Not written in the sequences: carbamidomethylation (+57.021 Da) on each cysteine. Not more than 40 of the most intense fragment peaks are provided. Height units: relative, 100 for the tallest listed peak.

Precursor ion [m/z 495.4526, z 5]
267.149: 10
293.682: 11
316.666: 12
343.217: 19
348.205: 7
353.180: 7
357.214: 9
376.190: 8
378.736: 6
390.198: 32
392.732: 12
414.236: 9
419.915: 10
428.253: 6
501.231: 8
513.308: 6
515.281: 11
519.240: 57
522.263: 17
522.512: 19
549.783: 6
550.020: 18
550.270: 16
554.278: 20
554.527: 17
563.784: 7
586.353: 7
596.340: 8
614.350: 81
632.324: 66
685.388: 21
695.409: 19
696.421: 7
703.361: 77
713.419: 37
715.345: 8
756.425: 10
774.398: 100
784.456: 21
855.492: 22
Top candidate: ELQQFNHLVTHHTYVHENVK
Probability correct: 60%
Not ruled out: anything else - 40%
Peak labels: b3-H2O+ at 353.180 | y9+++ at 376.190 | y9++ at 563.784 | y10++ at 632.324
Another precursor seems to contribute: VTKADVVAALEGGEK (3+, m/z 496.27): y4+ at 390.198 | b5+ at 515.281 | y5+ at 519.240 | b6+ at 614.350 | y7+ at 703.361 | b7+ at 713.419 | y8+ at 774.398 | b8+ at 784.456 | b9+ at 855.492

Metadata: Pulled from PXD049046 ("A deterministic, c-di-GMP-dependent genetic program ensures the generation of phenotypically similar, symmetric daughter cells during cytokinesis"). The sample was prepared from Myxococcus xanthus. The study asks how the diguanylate cyclase DmxA is recruited to the cell division site in Myxococcus xanthus and how its cytokinesis-timed c-di-GMP burst yields phenotypically similar daughter cells. Proximity labelling with miniTurbo-tagged baits (DmxA, FtsK) versus an sfGFP-miniTurbo control was used in cephalexin-treated cells to find divisome partners. Experimental condition: material: cells; treatment: biotin 100 µM and cephalexin 35 µg/ml; time: 4 h; medium: 1% CTT liquid medium; extract: streptavidin enrichment of biotinylated proteins, on-bead tryptic digest. The proteins underwent trypsin digestion. Precursors were fragmented using HCD; instrument: Orbitrap Exploris 480.